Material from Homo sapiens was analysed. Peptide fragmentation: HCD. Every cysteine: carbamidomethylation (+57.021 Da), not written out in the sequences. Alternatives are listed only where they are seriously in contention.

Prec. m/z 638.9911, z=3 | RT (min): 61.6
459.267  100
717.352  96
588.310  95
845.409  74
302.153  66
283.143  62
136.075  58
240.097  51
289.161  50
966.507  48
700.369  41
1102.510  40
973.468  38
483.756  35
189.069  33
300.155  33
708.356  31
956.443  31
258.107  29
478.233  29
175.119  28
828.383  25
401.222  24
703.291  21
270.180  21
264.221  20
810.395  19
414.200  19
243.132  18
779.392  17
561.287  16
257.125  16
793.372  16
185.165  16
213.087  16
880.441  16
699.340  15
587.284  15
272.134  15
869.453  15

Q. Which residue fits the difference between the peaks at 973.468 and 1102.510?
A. The spacing of 129.042 matches glutamate (E), whose residue mass is 129.043.

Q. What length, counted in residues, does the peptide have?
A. Peptide length = 17 residues.

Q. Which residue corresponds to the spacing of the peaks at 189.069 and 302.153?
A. The gap is 113.084, which matches leucine or isoleucine (L/I), residue mass 113.084.

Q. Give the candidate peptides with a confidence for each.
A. MGIVLDALEQQEEGINR
How sure: confident
Alternative assignments: none found

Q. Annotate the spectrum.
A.
mz,ion
175.119,y1
289.161,y2
459.267,y4
588.310,y5
717.352,y6
845.409,y7
973.468,y8
1102.510,y9
189.069,b2
302.153,b3
401.222,b4
700.369,b7
272.134,y2-NH3
699.340,y6-H2O
828.383,y7-NH3
414.200,y7-H2O²⁺
956.443,y8-NH3
478.233,y8-H2O²⁺
240.097,internal EQ-H2O
243.132,internal LE
257.125,internal QQ
258.107,internal EQ
270.180,internal GIV
300.155,internal LDA

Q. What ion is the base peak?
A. m/z 459.267 is identified as y4, representing the last 4 residues (GINR), charge 1+.

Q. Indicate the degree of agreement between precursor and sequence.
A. The calculated m/z comes out at 638.9912, for an error of -0.1 ppm.